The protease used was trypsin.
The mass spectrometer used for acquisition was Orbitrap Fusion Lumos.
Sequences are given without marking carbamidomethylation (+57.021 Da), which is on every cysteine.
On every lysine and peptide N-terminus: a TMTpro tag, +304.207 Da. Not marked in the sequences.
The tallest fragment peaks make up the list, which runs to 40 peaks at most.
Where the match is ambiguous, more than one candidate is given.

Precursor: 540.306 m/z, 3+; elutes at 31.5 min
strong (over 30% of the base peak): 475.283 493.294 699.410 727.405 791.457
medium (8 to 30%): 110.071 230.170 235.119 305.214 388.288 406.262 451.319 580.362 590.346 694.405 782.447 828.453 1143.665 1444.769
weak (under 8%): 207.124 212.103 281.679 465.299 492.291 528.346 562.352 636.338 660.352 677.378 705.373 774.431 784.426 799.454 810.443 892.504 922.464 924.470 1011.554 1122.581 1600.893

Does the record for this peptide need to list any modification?
None.

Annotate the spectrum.
451.319 is y1 +K, 580.362 is y2 +E, 694.405 is y3 +N, 791.457 is y4 +P, 892.504 is y5 +T, 406.262 is b1 +T, 493.294 is b2 +S, 590.346 is b3 +P, 727.405 is b4 +H, 828.453 is b5 +T, 281.679 is y2-18^2+, 677.378 is y3-17, 774.431 is y4-17, 1011.554 is y6-18, 475.283 is b2-18, 810.443 is b5-18, 465.299 is a2, 562.352 is a3, 699.410 is a4, 207.124 is int PH-28, 212.103 is int PN, 235.119 is int PH, 110.071 is imm. H, 305.214 is tag ion

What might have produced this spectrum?
TSPHTPNEK
Confidence: 99%